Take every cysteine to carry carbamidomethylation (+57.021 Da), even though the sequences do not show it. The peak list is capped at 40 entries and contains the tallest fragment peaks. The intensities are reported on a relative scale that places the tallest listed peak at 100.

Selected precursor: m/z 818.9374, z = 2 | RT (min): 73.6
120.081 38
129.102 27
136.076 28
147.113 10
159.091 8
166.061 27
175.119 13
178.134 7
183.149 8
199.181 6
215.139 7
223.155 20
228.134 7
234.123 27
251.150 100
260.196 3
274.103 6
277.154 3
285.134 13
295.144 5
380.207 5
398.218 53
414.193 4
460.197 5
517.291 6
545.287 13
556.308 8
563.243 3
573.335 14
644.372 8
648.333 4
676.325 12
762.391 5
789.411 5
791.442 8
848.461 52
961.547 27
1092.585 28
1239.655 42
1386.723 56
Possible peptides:
1) LHFFMLGFAPLTSR [75%]
2) other [25%]
Precursor neutral mass: 1635.860 Da
What each peak is:
- y1, 175.119
- y5, 573.335
- y6, 644.372
- y7, 791.442
- y8, 848.461
- y9, 961.547
- y10, 1092.585
- y11, 1239.655
- y12, 1386.723
- y13++, 762.391
- b2, 251.150
- b3, 398.218
- b4, 545.287
- b5, 676.325
- b6, 789.411
- y5-NH3, 556.308
- b3-H2O, 380.207
- a2, 223.155
- a4, 517.291
- a5, 648.333
- LT internal, 215.139
- HF internal, 285.134
- FF internal, 295.144
- HFFM internal, 563.243
- imm(F), 120.081

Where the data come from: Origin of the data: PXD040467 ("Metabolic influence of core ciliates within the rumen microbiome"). The sample derives from Bos taurus. Sample details: material: rumen fluid; extract: SDS lysate, in-gel tryptic digest. The proteins had been digested by trypsin. Measurements were performed with Q Exactive HF as the instrument.